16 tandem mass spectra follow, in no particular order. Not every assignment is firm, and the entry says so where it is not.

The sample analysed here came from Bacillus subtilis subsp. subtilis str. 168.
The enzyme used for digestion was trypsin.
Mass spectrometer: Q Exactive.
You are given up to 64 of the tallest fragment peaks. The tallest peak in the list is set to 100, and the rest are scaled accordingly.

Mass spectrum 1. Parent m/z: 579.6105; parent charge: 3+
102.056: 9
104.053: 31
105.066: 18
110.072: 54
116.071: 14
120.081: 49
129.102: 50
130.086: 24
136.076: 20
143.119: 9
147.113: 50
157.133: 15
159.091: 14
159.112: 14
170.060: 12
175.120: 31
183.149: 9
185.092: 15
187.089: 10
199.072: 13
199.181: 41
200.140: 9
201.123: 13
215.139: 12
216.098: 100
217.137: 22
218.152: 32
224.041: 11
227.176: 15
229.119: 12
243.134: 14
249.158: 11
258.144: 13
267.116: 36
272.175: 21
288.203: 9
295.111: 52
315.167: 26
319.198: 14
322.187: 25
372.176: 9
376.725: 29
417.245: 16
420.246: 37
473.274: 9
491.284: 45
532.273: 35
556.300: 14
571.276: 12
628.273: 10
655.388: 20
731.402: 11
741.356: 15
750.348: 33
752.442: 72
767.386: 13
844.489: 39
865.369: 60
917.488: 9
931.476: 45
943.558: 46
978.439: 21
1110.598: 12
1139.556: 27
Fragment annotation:
mz,ion
175.120,y1
417.245,y3
532.273,y4
750.348,y6
865.369,y7
978.439,y8
628.273,b5-H2O
741.356,b6-H2O
102.056,a1
104.053,imm(M)
Proposed peptides: {"EMKEQLLDSMDLER": "90%"}
Modifications: none
Calculated mass: 1735.8121 Da
Mass error: -1.4 ppm

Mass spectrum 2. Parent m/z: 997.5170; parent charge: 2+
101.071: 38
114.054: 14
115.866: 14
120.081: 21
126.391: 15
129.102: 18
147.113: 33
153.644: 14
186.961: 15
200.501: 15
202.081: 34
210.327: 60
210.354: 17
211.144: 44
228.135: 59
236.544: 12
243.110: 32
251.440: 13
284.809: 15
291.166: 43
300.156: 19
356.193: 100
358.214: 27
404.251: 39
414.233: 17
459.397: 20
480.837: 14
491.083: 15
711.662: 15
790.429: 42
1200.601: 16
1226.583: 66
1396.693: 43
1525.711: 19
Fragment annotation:
mz,ion
147.113,y1
291.166,y3
404.251,y4
790.429,y8
228.135,b2
356.193,b3
129.102,y1-H2O
300.156,internal IEG
101.071,imm(Q)
Proposed peptides: {"LNQIEGIYC[+71.0371]VGSEILGSK": "90%"}

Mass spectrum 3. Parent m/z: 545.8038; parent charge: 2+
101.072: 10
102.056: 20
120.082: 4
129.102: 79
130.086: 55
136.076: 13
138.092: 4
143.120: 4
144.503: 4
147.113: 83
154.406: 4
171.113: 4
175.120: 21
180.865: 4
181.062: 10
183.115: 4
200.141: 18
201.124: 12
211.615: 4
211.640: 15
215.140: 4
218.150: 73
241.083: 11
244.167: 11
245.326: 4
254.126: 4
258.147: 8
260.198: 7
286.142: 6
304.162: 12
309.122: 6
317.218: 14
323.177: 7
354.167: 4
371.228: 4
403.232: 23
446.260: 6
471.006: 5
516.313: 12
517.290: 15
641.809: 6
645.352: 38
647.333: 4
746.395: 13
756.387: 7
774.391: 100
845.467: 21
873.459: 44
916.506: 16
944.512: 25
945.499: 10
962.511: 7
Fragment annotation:
mz,ion
147.113,y1
218.150,y2
317.218,y3
446.260,y4
517.290,b4
645.352,b5
323.177,b5++
774.391,b6
873.459,b7
129.102,y1-H2O
130.086,y1-NH3
200.141,y2-H2O
201.124,y2-NH3
254.126,b2-NH3
756.387,b6-H2O
746.395,a6
845.467,a7
143.120,internal VA-CO
171.113,internal VA
101.072,imm(Q)
102.056,imm(E)
120.082,imm(F)
Proposed peptides: {"NRVFQEVAK": "99%"}
Modifications: none
Calculated mass: 1089.5931 Da
Mass error: -0.0 ppm

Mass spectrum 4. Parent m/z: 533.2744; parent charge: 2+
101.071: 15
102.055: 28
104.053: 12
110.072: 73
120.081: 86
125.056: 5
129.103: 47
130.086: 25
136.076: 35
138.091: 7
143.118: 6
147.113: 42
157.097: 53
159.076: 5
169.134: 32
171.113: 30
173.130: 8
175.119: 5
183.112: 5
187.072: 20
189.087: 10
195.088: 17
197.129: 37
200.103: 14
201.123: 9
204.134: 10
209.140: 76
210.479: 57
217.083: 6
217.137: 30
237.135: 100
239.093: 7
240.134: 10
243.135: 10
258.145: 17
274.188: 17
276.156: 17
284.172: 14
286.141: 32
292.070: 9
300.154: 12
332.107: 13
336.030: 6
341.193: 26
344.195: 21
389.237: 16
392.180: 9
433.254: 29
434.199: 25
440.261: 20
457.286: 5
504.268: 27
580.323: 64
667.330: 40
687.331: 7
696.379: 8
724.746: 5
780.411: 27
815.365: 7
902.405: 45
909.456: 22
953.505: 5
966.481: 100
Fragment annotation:
mz,ion
147.113,y1
276.156,y2
389.237,y3
504.268,y4
667.330,y5
780.411,y6
909.456,y7
966.481,y8
157.097,b2
286.141,b3
130.086,y1-NH3
129.103,a2
258.145,a3
300.154,internal GEL
392.180,internal LYD
102.055,imm(E)
136.076,imm(Y)
Proposed peptides: {"VGELYDLEK": "99%"}
Modifications: none
Calculated mass: 1064.5390 Da
Mass error: -4.4 ppm

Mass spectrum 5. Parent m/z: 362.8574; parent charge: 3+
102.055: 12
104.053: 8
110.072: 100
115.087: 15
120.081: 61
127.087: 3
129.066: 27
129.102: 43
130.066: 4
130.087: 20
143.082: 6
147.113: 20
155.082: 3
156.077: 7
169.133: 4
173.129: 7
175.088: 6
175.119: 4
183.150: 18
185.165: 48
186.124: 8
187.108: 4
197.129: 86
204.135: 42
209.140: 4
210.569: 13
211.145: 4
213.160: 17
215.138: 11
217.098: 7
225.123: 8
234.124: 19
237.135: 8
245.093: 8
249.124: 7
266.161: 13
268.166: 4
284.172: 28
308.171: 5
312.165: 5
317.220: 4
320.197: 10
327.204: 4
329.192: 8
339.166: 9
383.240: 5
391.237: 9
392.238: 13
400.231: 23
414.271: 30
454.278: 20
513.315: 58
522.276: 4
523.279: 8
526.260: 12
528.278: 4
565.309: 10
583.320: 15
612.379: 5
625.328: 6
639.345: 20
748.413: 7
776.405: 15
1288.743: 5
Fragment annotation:
mz,ion
147.113,y1
284.172,y2
383.240,y3
454.278,y4
583.320,y5
129.102,y1-H2O
130.087,y1-NH3
266.161,y2-H2O
565.309,y5-H2O
225.123,b2-H2O
339.166,b3-H2O
102.055,a1
215.138,a2
308.171,internal AVH
110.072,imm(H)
120.081,imm(F)
Proposed peptides: {"EINFEAVHK": "99%"}
Modifications: none
Calculated mass: 1085.5506 Da
Mass error: -0.2 ppm

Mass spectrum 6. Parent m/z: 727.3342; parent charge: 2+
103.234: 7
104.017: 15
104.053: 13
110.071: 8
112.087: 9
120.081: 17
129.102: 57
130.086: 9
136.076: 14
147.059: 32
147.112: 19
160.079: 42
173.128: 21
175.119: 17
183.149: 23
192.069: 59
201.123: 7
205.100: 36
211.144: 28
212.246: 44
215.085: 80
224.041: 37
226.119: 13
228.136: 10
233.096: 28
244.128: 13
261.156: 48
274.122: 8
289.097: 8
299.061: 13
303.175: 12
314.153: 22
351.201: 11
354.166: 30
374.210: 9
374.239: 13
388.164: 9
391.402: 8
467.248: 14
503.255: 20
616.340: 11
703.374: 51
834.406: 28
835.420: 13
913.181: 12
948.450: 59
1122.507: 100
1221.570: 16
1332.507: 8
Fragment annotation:
mz,ion
175.119,y1
303.175,y3
374.210,y4
503.255,y5
616.340,y6
703.374,y7
834.406,y8
948.450,y9
1122.507,y10
1221.570,y11
233.096,b2
215.085,b2-H2O
314.153,b3-H2O
205.100,a2
173.128,internal TV-CO
201.123,internal TV
274.122,internal VC[+71.0371]
289.097,internal C[+71.0371]N
388.164,internal VC[+71.0371]N
104.053,imm(M)
112.087,imm(R-NH3)
Proposed peptides: {"MTVC[+71.0371]NMSIEAGAR": "90%"}

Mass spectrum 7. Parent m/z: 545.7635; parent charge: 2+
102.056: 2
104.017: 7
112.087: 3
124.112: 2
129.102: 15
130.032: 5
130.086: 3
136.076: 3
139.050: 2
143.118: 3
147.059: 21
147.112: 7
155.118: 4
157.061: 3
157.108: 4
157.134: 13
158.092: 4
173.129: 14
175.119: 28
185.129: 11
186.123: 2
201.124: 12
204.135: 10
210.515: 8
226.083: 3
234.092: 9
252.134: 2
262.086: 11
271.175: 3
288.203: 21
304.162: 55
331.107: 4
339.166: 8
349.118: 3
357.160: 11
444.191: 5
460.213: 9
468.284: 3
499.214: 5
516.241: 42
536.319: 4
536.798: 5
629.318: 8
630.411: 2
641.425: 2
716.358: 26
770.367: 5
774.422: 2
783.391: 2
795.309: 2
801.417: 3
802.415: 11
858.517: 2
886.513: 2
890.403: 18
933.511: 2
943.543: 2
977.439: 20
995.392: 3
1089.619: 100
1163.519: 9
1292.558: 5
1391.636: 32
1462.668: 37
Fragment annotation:
mz,ion
175.119,y1
304.162,y2
516.241,y4
716.358,y6
890.403,y7
977.439,y8
201.124,b2
157.108,y1-H2O
158.092,y1-NH3
499.214,y4-NH3
357.160,b3-H2O
444.191,b4-H2O
173.129,a2
331.107,internal SC[+71.0371]S-H2O
349.118,internal SC[+71.0371]S
102.056,imm(E)
112.087,imm(R-NH3)
Proposed peptides: {"ISC[+71.0371]SIPDER": "90%"}

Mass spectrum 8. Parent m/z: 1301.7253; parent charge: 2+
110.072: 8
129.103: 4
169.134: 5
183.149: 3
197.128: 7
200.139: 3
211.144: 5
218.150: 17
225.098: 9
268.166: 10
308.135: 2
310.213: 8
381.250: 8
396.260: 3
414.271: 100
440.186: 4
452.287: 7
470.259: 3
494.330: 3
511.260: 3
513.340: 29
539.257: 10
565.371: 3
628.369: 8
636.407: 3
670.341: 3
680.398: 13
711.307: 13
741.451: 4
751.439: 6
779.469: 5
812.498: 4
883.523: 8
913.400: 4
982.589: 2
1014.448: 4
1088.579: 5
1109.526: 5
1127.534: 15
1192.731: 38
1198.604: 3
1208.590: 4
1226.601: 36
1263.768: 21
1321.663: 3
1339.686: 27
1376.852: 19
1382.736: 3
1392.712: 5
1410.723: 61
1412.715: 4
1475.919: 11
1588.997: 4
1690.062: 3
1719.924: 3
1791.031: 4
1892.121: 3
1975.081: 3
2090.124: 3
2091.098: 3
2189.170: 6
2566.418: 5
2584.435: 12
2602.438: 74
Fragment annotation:
mz,ion
218.150,y2
414.271,y4
513.340,y5
628.369,y6
741.451,y7
883.523,y9
982.589,y10
1192.731,y12
1263.768,y13
1376.852,y14
1475.919,y15
1588.997,y16
1690.062,y17
225.098,b2
440.186,b5
539.257,b6
711.307,b8
913.400,b10
1014.448,b11
1127.534,b12
1226.601,b13
1339.686,b14
670.341,b14++
1410.723,b15
1719.924,b18
1975.081,b21
2090.124,b22
2189.170,b23
129.103,y1-H2O
200.139,y2-H2O
396.260,y4-H2O
308.135,b3-H2O
1109.526,b12-H2O
1208.590,b13-H2O
1392.712,b15-H2O
511.260,a6
1198.604,a13
1382.736,a15
2602.438,precursor
169.134,internal VP-CO
183.149,internal PL-CO
197.128,internal VP
211.144,internal PL
268.166,internal PVA
310.213,internal PLV
381.250,internal VLAP
452.287,internal PLVAA
565.371,internal PLVAAL
110.072,imm(H)
Proposed peptides: {"HSTGGVGDTTTLVLAPLVAALDVPVAK": "99%"}
Modifications: none
Calculated mass: 2601.4378 Da
Mass error: -0.7 ppm

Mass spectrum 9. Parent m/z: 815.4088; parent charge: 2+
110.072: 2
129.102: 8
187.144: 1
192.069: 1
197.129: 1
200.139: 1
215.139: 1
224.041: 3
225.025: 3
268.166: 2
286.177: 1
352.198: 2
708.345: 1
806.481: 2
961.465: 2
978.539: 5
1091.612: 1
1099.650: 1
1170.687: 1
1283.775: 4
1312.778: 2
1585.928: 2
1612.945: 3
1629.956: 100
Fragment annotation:
mz,ion
708.345,y12++
215.139,b2
352.198,b3
129.102,y1-H2O
197.129,b2-H2O
187.144,a2
110.072,imm(H)
Proposed peptides: {"TIHAEMNAILQC[+71.0371]SK": "60%"}

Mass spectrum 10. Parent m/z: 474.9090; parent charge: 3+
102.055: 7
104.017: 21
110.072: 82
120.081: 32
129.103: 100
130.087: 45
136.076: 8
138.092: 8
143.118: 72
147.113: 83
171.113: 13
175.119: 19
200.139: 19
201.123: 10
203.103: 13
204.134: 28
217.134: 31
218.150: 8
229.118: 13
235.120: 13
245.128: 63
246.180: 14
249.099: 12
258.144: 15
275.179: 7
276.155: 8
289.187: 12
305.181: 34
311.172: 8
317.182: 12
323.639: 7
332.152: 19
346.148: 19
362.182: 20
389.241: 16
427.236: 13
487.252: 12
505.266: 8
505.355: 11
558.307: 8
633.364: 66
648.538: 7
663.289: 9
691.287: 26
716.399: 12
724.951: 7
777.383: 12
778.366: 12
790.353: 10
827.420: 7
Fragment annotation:
mz,ion
147.113,y1
276.155,y2
389.241,y3
633.364,y5
317.182,y5++
691.287,b6
346.148,b6++
790.353,b7
129.103,y1-H2O
130.087,y1-NH3
258.144,y2-H2O
663.289,a6
487.252,internal PFIE
102.055,imm(E)
110.072,imm(H)
120.081,imm(F)
Proposed peptides: {"SNHSQHVPFIEK": "90%"}
Modifications: none
Calculated mass: 1421.7052 Da
Mass error: +0.0 ppm

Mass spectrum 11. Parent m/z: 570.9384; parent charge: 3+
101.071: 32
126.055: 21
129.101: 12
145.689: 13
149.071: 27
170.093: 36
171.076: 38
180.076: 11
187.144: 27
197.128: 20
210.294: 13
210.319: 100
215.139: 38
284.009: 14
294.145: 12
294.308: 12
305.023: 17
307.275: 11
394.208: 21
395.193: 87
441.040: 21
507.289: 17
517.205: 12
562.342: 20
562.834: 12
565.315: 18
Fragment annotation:
mz,ion
565.315,y4
Proposed peptides: {"VAGDEM(ox)DDAIINYIR": "60%"}

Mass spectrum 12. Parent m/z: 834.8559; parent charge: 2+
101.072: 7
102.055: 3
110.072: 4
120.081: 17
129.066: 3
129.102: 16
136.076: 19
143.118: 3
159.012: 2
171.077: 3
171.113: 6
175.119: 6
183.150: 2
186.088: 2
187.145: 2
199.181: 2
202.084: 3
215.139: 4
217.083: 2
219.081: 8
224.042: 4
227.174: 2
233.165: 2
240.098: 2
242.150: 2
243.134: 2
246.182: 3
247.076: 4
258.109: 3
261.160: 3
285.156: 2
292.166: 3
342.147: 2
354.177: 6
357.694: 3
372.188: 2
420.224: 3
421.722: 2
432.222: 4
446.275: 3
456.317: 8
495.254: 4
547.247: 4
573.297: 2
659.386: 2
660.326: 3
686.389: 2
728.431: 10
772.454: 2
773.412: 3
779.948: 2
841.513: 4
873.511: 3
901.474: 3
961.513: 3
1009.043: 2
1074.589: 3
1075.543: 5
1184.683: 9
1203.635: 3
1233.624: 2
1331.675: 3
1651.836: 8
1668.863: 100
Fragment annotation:
mz,ion
175.119,y1
432.222,y4
547.247,y5
660.326,y6
773.412,y7
901.474,y8
247.076,b2
219.081,a2
101.072,imm(Q)
Proposed peptides: {"DMTDMC[+71.0371]QLIDAADR": "90%"}

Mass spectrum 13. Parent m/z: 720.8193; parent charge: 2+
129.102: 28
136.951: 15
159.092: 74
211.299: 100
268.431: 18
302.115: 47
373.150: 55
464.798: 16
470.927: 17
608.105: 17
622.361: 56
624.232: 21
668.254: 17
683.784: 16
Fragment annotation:
mz,ion
302.115,b2
373.150,b3
129.102,y1-H2O
159.092,imm(W)
Proposed peptides: {"WDAVDKDESTM(ox)K": "60%"}

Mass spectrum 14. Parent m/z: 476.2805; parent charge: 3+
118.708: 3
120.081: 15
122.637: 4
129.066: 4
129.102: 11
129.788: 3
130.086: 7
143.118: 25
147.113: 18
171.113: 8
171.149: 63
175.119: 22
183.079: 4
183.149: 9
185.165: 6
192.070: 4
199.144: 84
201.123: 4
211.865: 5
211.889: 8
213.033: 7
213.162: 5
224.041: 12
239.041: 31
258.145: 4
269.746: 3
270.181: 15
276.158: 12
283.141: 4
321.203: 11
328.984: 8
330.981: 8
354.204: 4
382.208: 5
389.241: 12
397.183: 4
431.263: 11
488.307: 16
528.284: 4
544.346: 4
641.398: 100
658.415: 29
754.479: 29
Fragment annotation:
mz,ion
147.113,y1
276.158,y2
389.241,y3
488.307,y4
658.415,y6
528.284,b6
129.102,y1-H2O
130.086,y1-NH3
258.145,y2-H2O
641.398,y6-NH3
321.203,y6-NH3++
754.479,y7-NH3
183.079,b2-NH3
397.183,b5-H2O
270.181,internal GIV
Proposed peptides: {"QAGASIAGIGIVIEK": "90%"}
Modifications: none
Calculated mass: 1425.8191 Da
Mass error: +0.4 ppm

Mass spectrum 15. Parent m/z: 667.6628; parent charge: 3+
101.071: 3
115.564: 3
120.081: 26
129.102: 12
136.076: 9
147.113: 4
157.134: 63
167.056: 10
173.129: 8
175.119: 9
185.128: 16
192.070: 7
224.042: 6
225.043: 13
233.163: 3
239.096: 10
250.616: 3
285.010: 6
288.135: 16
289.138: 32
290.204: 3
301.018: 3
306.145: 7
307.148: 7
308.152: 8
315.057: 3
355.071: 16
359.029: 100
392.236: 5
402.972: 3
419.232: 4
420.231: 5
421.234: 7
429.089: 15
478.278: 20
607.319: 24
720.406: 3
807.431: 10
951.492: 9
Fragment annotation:
mz,ion
175.119,y1
478.278,y4
607.319,y5
720.406,y6
807.431,y7
951.492,y9
185.128,b2
157.134,a2
120.081,imm(F)
Proposed peptides: {"ALDNKVM(ox)FDGSSIEGFVR": "90%"}
Modifications: oxidation on M7
Calculated mass: 1999.9673 Da
Mass error: -0.4 ppm

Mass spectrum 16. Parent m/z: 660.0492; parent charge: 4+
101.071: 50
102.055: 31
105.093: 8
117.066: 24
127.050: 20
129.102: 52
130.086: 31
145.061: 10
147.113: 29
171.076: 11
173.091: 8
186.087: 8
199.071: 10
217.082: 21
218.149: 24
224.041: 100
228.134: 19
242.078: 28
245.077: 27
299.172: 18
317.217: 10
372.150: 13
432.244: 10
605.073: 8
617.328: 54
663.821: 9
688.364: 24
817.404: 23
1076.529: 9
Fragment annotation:
mz,ion
147.113,y1
218.149,y2
317.217,y3
432.244,y4
617.328,y6
688.364,y7
817.404,y8
1076.529,y11
145.061,b2
129.102,y1-H2O
130.086,y1-NH3
127.050,b2-H2O
242.078,b3-H2O
117.066,a2
173.091,internal TA
186.087,internal GQ
199.071,internal ES-H2O
217.082,internal ES
228.134,internal QV
245.077,internal DE
299.172,internal AQV
372.150,internal AGQD
101.071,imm(Q)
102.055,imm(E)
Proposed peptides: {"GSDESDDAKTEAQVQSTAEAGQDVAK": "90%"}
Modifications: none
Calculated mass: 2636.1685 Da
Mass error: -0.3 ppm